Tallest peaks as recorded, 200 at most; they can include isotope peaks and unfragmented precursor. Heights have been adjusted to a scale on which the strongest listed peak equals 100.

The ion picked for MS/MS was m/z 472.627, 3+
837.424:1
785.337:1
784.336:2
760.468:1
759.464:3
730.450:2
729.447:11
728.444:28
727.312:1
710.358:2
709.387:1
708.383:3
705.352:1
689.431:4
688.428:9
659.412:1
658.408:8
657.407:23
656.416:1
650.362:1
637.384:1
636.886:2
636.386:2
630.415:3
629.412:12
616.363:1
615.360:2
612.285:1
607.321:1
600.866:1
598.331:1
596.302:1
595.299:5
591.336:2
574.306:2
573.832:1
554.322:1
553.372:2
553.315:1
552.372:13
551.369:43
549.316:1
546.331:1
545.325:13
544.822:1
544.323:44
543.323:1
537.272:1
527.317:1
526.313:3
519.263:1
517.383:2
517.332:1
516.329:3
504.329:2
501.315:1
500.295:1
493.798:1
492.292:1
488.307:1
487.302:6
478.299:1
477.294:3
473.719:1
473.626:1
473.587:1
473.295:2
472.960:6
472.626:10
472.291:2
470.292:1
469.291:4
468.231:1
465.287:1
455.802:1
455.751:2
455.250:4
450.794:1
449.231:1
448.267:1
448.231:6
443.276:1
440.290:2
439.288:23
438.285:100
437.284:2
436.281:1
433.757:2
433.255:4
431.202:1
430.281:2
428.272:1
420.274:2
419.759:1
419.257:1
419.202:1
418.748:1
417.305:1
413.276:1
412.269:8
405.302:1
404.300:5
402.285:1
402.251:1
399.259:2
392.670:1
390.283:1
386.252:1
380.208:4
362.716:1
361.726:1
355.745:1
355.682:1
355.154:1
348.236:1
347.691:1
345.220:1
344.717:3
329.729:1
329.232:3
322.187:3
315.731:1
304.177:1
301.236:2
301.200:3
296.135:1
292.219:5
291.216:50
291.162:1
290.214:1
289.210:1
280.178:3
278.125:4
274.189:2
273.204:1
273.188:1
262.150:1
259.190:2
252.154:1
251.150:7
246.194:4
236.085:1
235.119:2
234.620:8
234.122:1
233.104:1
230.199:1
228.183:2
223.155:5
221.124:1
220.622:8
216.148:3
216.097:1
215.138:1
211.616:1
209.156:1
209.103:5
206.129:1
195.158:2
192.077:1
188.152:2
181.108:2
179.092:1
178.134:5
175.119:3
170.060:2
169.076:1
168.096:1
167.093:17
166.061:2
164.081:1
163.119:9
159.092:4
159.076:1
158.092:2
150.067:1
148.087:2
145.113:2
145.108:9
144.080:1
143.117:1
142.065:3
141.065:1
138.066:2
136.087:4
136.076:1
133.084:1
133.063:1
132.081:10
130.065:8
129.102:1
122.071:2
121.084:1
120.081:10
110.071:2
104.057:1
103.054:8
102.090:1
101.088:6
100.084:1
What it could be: {"(itraq4)-ALTGGIAHLFK(itraq4)": "99%"}
Chemical formula: C61[13C]6H110N16[15N]2O15
Theoretical neutral mass: 1414.8540 Da
Explained intensity: 66%
From protein: Dihydrolipoyl dehydrogenase, mitochondrial (DLD, P09622)
Position in protein: 133-143
Observed mass: 1414.859 Da
Order not fixed by the main ion series: none
Matched peaks:
- 110.071: imm(H)
- 120.081: imm(F)
- 121.084: imm(F) isotope
- 141.065: internal TG-H2O
- 145.108: intact tag
- 159.076: internal TG
- 181.108: internal AH-CO
- 188.152: a1
- 209.103: internal AH
- 215.138: internal LT
- 216.097: internal TGG
- 216.148: b1
- 223.155: internal HL-CO
- 251.150: internal HL
- 252.154: internal HL isotope
- 273.204: y1-H2O
- 274.189: y1-NH3
- 291.216: y1
- 292.219: y1 isotope
- 301.236: a2
- 322.187: internal IAH
- 329.232: b2
- 344.717: y4 2+
- 345.220: y4 2+ isotope
- 402.285: a3
- 412.269: b3-H2O
- 413.276: b3-H2O isotope
- 420.274: y2-H2O
- 430.281: b3
- 433.255: b8 2+
- 433.757: b8 2+ isotope
- 438.285: y2
- 439.288: y2 isotope
- 440.290: y2 2nd isotope
- 465.287: y7 2+
- 469.291: b4-H2O
- 470.292: b4-H2O isotope
- 472.626: precursor 3+
- 472.960: precursor 3+ isotope
- 473.295: precursor 3+ 2nd isotope
- 473.626: precursor 3+ 3rd isotope
- 487.302: b4
- 488.307: b4 isotope
- 493.798: y8 2+
- 516.329: a5
- 517.332: a5 isotope
- 526.313: b5-H2O
- 527.317: b5-H2O isotope
- 544.323: b5
- 545.325: b5 isotope
- 546.331: b5 2nd isotope
- 551.369: y3
- 552.372: y3 isotope
- 553.372: y3 2nd isotope
- 600.866: y10 2+
- 629.412: a6
- 630.415: a6 isotope
- 657.407: b6
- 658.408: b6 isotope
- 659.412: b6 2nd isotope
- 688.428: y4
- 689.431: y4 isotope
- 728.444: b7
- 729.447: b7 isotope
- 730.450: b7 2nd isotope
- 759.464: y5
- 760.468: y5 isotope

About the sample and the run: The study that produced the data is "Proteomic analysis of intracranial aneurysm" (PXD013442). The sample material stems from Homo sapiens. Conditions of this sample: material: brain vessel tissue; groups in itraq mix: control and three intracranial aneurysm subgroups (pooled). Digested with trypsin. Setup: LTQ Orbitrap, HCD.